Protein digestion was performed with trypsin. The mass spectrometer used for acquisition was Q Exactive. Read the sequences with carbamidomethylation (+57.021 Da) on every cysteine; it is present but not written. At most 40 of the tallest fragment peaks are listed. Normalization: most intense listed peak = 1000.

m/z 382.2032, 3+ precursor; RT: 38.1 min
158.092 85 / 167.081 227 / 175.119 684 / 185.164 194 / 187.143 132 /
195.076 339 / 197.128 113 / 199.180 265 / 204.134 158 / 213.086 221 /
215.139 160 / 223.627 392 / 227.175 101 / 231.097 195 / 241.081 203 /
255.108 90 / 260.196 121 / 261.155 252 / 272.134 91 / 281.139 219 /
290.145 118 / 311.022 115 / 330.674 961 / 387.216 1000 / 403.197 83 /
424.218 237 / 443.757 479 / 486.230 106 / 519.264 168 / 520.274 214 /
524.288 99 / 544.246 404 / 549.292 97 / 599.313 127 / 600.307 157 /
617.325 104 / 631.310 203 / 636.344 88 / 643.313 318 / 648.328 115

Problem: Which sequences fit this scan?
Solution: EELLVDRDR
Estimated confidence: 99%

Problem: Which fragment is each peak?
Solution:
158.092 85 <y1-NH3> / 167.081 227 <?> / 175.119 684 <y1> / 185.164 194 <?> / 187.143 132 <?> /
195.076 339 <?> / 197.128 113 <?> / 199.180 265 <internal-LL-CO> / 204.134 158 <?> / 213.086 221 <?> /
215.139 160 <?> / 223.627 392 <y3++> / 227.175 101 <internal-LL> / 231.097 195 <a2> / 241.081 203 <b2-H2O> /
255.108 90 <?> / 260.196 121 <?> / 261.155 252 <?> / 272.134 91 <y2-H2O> / 281.139 219 <y4++> /
290.145 118 <y2> / 311.022 115 <?> / 330.674 961 <y5++> / 387.216 1000 <y6++> / 403.197 83 <?> /
424.218 237 <?> / 443.757 479 <y7++> / 486.230 106 <internal-VDRD> / 519.264 168 <?> / 520.274 214 <?> /
524.288 99 <?> / 544.246 404 <y4-NH3> / 549.292 97 <?> / 599.313 127 <?> / 600.307 157 <?> /
617.325 104 <?> / 631.310 203 <?> / 636.344 88 <?> / 643.313 318 <y5-NH3> / 648.328 115 <?>

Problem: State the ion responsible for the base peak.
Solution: It is y6++ at m/z 387.216: the last 6 residues (LVDRDR), charge 2+.